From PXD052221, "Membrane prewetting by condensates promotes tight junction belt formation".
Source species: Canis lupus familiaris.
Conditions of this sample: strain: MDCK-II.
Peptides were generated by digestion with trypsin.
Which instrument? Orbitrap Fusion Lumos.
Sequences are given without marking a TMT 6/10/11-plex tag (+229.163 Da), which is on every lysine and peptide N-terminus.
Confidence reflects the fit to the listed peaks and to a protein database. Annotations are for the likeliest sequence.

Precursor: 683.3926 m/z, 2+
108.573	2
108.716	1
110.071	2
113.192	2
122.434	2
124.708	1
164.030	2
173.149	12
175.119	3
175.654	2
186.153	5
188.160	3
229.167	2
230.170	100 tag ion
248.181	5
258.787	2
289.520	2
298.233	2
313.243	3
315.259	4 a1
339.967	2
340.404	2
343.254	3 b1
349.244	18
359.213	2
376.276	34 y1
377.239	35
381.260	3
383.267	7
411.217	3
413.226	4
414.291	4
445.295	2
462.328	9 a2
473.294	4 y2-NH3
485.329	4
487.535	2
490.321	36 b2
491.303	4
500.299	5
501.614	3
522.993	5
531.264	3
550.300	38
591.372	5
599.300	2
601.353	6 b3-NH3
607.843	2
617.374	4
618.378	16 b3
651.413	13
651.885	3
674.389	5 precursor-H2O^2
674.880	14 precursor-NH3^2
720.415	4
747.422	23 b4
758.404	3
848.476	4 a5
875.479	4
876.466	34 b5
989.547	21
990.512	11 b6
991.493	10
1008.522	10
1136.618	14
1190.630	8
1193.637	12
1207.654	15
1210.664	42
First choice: IFQEENK (prob. 75%) / something else (prob. 25%)